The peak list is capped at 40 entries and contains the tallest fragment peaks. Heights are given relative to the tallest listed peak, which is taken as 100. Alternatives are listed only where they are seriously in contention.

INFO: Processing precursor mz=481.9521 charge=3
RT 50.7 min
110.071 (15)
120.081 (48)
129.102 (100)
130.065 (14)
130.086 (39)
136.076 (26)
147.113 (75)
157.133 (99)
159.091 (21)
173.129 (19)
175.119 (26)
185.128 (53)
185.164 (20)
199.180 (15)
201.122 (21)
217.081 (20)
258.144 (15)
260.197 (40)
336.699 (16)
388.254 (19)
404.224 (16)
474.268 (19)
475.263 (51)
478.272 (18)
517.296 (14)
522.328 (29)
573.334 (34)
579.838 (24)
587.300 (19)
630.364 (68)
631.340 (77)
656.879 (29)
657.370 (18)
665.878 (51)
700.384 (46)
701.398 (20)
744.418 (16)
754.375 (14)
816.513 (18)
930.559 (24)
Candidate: LATDLNTKDIVLK
Estimated confidence: 99%
Bonds covered: 8 of 12
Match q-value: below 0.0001
Measured neutral mass: 1442.834 Da
Stretches of unproven order: T7-V11
Annotated peaks: 129.102 y1-H2O, 157.133 a2, 147.113 y1, 630.364 y11^2+, 185.128 b2, 665.878 y12^2+, 260.197 y2, 130.086 y1-NH3, 522.328 y9^2+, 656.879 y12-H2O^2+, 930.559 y8, 579.838 y10^2+, 217.081 int TD, 816.513 y7, 657.370 y12-NH3^2+
Further peaks fit a co-eluting peptide: LSKEELINELQK (3+, m/z 481.94): 201.122 b2, 388.254 y3, 517.296 y4, 587.300 b5, 631.340 y5, 700.384 b6, 744.418 y6

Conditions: Sampled organism(s): Nasonia vitripennis. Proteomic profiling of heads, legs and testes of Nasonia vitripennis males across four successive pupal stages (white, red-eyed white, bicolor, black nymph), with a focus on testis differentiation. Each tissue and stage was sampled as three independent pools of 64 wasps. Enzyme used for proteolysis: trypsin. Source instrument: Q Exactive HF.